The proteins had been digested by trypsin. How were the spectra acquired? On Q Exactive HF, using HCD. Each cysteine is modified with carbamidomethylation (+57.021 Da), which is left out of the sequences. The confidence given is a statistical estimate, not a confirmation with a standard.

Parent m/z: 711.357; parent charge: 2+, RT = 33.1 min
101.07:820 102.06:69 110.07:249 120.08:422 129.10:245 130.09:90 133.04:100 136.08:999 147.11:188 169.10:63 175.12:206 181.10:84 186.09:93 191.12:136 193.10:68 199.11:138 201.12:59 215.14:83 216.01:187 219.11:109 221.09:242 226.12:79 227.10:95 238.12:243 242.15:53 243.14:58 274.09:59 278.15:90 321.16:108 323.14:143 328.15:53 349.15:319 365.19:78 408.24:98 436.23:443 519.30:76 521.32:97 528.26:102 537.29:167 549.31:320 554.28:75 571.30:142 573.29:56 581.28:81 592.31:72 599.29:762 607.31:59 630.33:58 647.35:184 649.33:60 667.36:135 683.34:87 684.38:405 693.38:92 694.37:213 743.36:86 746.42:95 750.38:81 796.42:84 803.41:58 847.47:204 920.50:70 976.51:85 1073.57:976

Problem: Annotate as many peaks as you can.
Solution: immonium Q at 101.07 | immonium E at 102.06 | y_1-H2O at 129.10 | y_1-NH3 at 130.09 | immonium Y at 136.08 | y_1 at 147.11 | a_2 at 193.10 | b_2 at 221.09 | y_2 at 278.15 | a_3 at 321.16 | b_3 at 349.15 | y_4 at 519.30 | y_9 2+ at 537.29 | y_10-H2O 2+ at 592.31 | y_5-NH3 at 630.33 | y_5 at 647.35 | y_6 at 746.42 | y_7 at 847.47 | y_8 at 976.51 | y_9 at 1073.57

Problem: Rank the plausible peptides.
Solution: YGQPETVQQLMK
Confidence: 99%

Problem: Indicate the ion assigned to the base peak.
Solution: m/z 136.08 is immonium Y: the immonium ion of tyrosine.

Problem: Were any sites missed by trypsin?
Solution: Missed cleavages: none.

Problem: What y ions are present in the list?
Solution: y1, y2, y4, y5, y6, y7, y8 and y9.